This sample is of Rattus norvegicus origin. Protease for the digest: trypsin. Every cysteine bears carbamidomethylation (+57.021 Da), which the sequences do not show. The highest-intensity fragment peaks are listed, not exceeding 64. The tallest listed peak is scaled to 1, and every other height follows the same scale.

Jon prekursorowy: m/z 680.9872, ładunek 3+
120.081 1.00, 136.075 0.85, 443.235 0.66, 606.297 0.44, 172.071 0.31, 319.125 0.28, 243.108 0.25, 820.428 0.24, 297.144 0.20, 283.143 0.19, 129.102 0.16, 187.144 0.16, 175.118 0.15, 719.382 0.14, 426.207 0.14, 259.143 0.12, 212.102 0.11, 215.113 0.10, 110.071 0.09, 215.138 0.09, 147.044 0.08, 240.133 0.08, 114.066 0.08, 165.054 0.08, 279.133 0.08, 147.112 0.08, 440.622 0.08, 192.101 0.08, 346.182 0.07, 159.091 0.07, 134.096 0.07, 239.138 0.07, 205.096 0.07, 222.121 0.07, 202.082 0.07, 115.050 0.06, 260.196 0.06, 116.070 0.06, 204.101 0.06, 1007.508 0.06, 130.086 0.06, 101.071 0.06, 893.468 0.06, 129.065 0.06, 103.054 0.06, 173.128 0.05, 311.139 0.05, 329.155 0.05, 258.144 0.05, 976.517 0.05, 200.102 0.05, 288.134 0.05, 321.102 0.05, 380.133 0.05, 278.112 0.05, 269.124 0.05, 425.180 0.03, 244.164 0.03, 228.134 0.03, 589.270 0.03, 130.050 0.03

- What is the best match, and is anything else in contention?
  1. FYNSEGYGFGVTLYPNGR, 99%

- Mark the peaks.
  immonium F: 120.081
immonium Y: 136.075
y4: 443.235
y5: 606.297
int NG: 172.071
y7: 820.428
a2: 283.143
int TL-CO: 187.144
y1: 175.118
y6: 719.382
y4-NH3: 426.207
int PN: 212.102
y2-NH3: 215.113
int TL: 215.138
int GVT-H2O: 240.133
y3: 346.182
int GF: 205.096
y4^2: 222.121
int NS: 202.082
b2: 311.139
y3-NH3: 329.155
int GVT: 258.144
y9: 976.517
int YN: 278.112
int PNG: 269.124
b3: 425.180
y5-NH3: 589.270

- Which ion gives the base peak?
  m/z 120.081 is assigned as immonium F, that is, the immonium ion of phenylalanine.

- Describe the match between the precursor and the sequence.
  Taking 680.9865 as the calculated m/z, the error equals +1.0 ppm.

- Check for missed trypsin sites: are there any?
  None present.

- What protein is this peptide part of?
  Meprin A subunit alpha (Mep1a, Q64230), residues 460 to 477.